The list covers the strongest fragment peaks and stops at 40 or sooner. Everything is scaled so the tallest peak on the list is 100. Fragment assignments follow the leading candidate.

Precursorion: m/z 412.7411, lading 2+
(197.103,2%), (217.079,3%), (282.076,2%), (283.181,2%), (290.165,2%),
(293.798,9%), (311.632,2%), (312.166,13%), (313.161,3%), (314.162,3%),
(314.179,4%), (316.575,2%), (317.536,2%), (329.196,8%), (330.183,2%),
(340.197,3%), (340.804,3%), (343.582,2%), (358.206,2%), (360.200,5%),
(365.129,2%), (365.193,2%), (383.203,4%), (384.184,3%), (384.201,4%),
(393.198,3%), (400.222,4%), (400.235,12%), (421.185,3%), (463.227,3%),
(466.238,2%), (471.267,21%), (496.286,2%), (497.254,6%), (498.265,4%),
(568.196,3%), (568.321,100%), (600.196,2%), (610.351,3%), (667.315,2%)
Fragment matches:
312.166	y3-NH3
329.196	y3
340.197	y7-NH3²⁺
383.203	y4-NH3
400.235	y4
471.267	y5
496.286	b6
568.321	y6
Best candidate: AGKPAAPGR - 0.99
Modified residues: none; Chemical formula: C35H61N13O10; Precursor error: +1.5 ppm; Matched intensity: 63%

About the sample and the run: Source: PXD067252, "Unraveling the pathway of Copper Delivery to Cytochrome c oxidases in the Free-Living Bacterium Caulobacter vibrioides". Derived from Caulobacter vibrioides NA1000. Sample conditions: strain: NA1000; material: whole cells. Digestion protease: trypsin. The mass spectrometer used for acquisition was timsTOF Pro.